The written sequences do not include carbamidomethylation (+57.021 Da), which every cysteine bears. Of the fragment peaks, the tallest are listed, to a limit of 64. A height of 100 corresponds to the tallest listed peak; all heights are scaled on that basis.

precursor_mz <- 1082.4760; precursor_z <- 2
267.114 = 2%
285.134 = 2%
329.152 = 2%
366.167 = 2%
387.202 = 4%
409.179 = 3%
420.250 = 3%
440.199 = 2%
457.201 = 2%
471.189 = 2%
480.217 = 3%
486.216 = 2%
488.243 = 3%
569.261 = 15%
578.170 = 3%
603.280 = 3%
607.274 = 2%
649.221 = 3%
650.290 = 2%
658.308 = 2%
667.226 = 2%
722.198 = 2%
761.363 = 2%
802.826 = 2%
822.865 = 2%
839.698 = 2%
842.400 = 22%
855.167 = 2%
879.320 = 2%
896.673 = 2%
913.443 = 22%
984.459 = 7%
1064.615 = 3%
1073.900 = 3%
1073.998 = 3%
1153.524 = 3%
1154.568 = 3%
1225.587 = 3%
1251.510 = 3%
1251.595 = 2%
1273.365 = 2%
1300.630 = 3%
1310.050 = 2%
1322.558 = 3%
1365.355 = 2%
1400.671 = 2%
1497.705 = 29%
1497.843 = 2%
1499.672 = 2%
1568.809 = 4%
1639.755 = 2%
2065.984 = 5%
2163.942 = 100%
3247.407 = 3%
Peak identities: y_3 (387.202) | y_4 (488.243) | y_5 (603.280) | y_8 (842.400) | y_9 (913.443) | y_14 (1400.671) | y_15 (1497.705) | b_6 (667.226) | b_12 (1251.510) | b_13 (1322.558) | b_6-H3PO4 (569.261) | b_6-H2O (649.221) | b_12-H3PO4 (1153.524) | precursor (2163.942) | internal-PTESA (486.216)
Best match: EVS[Phospho]EAAPTESAVAPAADTPDR, probability 0.90
Monoisotopic mass: 2162.9369 Da
Mass error: +0.3 ppm
Cleavages seen: 7 of 20
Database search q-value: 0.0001
Measured neutral mass: 2162.937 Da
Residues the ladder does not order: E1-A6, T8-V12, P14-A16, P19-R21

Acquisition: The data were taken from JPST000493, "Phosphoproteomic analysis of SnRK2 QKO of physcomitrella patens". The sample: organism: Physcomitrella patens. Cleavage enzyme: trypsin. The instrument used was TripleTOF 5600.